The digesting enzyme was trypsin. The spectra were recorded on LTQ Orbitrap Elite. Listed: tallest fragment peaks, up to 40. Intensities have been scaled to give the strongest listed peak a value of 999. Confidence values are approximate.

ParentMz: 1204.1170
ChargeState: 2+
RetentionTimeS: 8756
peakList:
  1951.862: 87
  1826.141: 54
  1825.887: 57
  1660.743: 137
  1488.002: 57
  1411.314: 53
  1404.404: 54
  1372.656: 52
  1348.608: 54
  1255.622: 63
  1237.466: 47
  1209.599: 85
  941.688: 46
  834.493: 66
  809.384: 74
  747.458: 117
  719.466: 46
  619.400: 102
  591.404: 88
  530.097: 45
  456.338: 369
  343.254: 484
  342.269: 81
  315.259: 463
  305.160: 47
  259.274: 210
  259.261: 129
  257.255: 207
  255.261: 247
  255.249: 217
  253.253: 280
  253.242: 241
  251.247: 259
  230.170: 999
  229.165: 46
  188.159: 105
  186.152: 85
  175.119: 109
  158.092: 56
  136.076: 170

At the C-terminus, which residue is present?
Residue: arginine (R).

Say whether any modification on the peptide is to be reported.
Yes, modified as follows: a TMT 6/10/11-plex tag on the N-terminus and carbamidomethylation on C6.

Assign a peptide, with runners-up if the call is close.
{"[TMT6plex]-ILYQSC[Carbamidomethyl]GTGYLLTSNQGFR": "secure"}

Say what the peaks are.
mz,ion
175.119,y1
809.384,y7
1255.622,y11
1660.743,y15
1951.862,y17
343.254,b1
456.338,b2
619.400,b3
747.458,b4
834.493,b5
1209.599,b9
1372.656,b10
158.092,y1-NH3
305.160,y2-NH3
315.259,a1
591.404,a3
719.466,a4
136.076,imm(Y)
230.170,tag ion